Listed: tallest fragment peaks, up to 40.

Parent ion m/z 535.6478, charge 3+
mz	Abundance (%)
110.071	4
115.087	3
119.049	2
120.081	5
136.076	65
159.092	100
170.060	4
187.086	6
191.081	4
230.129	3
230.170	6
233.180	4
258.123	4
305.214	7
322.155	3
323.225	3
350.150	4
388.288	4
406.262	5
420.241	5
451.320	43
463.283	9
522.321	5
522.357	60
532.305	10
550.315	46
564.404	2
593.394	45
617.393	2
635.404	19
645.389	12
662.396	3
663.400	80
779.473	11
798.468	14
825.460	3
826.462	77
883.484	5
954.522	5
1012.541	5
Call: [+304.2071]-TGSIYWAAK[+304.2071]
Conf.: confident
Competing matches: none in contention
Mods: a TMTpro tag on the N-terminus and a TMTpro tag on K9
Elemental formula: C63[13C]14H119N13[15N]4O19
Monoisotopic mass: 1603.9219 Da
Backbone bonds with an ion: 8 of 8
Protein: Dolichyl-diphosphooligosaccharide--protein glycosyltransferase subunit STT3A (Stt3a, A0A8I6AND0)
Position in protein: 237-245
Protein's organism: Rattus norvegicus
Stretches of unproven order: none
Ions assigned:
451.320  y(1)
522.357  y(2)
593.394  y(3)
779.473  y(4)
406.262  b(1)
463.283  b(2)
550.315  b(3)
663.400  b(4)
826.462  b(5)
1012.541  b(6)
532.305  b(3)-18
645.389  b(4)-18
522.321  a(3)
635.404  a(4)
798.468  a(5)
230.129  internal WA-28
258.123  internal WA
322.155  internal YW-28
350.150  internal YW
136.076  immonium Y
159.092  immonium W
305.214  cleaved tag

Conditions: The sample material stems from Rattus norvegicus. The sample: material: hippocampus; time: aged (70 weeks old at start); tmt mix: ethanol gavage and water gavage rats; fraction: 16. Digestion: trypsin. Recorded on Q Exactive HF.